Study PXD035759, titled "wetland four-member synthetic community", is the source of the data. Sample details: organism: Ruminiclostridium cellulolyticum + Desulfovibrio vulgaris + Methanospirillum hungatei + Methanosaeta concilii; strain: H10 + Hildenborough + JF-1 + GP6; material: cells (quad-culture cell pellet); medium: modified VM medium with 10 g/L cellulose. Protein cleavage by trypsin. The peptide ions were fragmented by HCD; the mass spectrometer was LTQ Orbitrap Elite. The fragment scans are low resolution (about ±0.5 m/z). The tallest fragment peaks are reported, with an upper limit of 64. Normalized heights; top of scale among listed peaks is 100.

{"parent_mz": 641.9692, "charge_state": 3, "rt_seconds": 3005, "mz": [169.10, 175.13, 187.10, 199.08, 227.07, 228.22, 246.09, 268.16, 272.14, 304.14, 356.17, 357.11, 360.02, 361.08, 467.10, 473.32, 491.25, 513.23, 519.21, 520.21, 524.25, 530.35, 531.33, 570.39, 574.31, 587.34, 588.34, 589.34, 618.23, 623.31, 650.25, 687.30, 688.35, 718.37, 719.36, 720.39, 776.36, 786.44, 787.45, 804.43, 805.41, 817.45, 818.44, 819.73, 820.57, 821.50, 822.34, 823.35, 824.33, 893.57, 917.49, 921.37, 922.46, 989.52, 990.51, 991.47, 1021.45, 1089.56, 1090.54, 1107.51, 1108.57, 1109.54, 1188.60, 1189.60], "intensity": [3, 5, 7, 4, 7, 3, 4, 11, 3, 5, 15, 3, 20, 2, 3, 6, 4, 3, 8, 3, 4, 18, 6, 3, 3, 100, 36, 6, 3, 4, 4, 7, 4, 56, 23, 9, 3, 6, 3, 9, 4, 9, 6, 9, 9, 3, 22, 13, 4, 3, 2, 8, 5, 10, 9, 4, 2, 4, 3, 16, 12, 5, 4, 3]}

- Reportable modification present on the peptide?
  No, none to report.

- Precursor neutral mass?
  The m/z less the proton mass (1.00728), all multiplied by 3, is 1922.886 Da.

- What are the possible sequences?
  1) VSVPEEYMGDVMGGLNAR (prob. 99%)

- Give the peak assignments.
  169.10 [b_2-H2O], 175.13 [y_1], 187.10 [b_2], 246.09 [y_2], 268.16 [b_3-H2O], 360.02 [y_7(2+) or y_3], 473.32 [y_4], 530.35 [y_5], 531.33 [y_5 isotope], 587.34 [y_6], 588.34 [y_6 isotope], 623.31 [b_6-H2O], 718.37 [y_7], 719.36 [y_7 isotope], 776.36 [a_7], 786.44 [b_7-H2O], 787.45 [b_7-H2O isotope], 804.43 [b_7], 805.41 [b_7 isotope], 817.45 [y_8], 819.73 [y_15(2+)], 917.49 [b_8-H2O], 989.52 [y_10], 1107.51 [b_10], 1108.57 [b_10 isotope]